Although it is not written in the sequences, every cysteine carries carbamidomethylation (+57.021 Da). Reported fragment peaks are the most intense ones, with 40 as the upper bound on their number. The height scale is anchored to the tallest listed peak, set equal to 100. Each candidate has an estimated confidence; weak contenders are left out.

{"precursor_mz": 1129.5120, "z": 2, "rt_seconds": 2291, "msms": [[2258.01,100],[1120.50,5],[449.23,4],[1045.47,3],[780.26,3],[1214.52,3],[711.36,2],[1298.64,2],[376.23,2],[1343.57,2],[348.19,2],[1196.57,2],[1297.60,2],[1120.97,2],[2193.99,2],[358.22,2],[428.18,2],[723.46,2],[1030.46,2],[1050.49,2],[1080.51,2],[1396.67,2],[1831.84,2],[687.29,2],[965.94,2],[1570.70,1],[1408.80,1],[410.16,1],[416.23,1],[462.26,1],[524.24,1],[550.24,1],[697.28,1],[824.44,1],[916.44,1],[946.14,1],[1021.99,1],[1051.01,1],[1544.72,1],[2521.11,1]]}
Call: GTGPDSAEM[+15.9949]VTDEGAIYVTSNK, probability 90%
Mods: oxidation on M9; Chemical formula: C93H148N24O39S; Calculated monoisotopic mass: 2257.0056 Da; Share of listed intensity explained: 74%; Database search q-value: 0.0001; Neutral mass: 2257.009 Da; Order taken from the database: G1-T2, G3-D5, S6-M9, D12-A15, Y17-V18, S20-K22
What each peak is: precursor+ = 2258.01 | precursor-H2O++ = 1120.50 | y(4)+ = 449.23 | y(6)+ = 711.36 | y(3)+ = 348.19 | y(11)+ = 1196.57 | y(12)+ = 1297.60 | precursor-NH3++ = 1120.97 | b(5)+ = 428.18 | y(20)++ = 1050.49 | y(13)+ = 1396.67 | b(5)-H2O+ = 410.16 | b(8)-H2O+ = 697.28 | y(7)+ = 824.44

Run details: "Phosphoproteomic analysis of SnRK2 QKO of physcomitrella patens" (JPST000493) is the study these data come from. The study looks for phosphoproteins that act downstream of SnRK2 protein kinases in abscisic acid (ABA) signalling in the moss Physcomitrella patens. Phosphoproteomes of a SnRK2 quadruple knockout mutant were measured by label-free LC-MS/MS, presumably alongside wild type. Sample details: organism: Physcomitrella patens. The enzyme used for digestion was trypsin. Source instrument: TripleTOF 5600.